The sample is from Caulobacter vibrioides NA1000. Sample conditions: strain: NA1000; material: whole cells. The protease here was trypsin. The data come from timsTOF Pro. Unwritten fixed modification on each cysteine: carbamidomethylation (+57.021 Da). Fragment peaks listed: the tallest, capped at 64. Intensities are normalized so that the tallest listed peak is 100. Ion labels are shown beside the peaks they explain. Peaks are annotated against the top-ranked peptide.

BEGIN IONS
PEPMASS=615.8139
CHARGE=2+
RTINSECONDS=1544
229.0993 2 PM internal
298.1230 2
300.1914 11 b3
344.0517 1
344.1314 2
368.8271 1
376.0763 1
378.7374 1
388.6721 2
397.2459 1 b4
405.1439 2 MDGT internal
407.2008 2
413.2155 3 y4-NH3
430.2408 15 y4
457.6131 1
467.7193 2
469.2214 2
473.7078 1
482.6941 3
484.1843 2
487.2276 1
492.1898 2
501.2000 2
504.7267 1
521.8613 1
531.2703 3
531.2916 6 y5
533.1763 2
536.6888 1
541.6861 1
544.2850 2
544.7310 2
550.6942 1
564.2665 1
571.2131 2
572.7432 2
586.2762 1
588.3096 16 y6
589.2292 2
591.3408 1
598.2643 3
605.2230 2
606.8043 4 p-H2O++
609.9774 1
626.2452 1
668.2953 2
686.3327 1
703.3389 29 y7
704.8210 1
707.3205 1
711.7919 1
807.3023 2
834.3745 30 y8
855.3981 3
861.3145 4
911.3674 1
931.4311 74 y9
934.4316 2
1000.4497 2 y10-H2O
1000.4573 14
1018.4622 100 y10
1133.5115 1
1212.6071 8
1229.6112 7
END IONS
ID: VISPMDGTPASR (prob. 99%)
Mods: none; Monoisotopic mass: 1229.6074 Da; Explained intensity: 73%; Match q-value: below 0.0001; Protein: Carboxy-terminal processing protease (CCNA_03548, A0A0H3CF90); Protein positions: 114-125; Protein's organism: Caulobacter vibrioides; Measured neutral mass: 1229.613 Da; Order taken from the database: V1-I2, P9-R12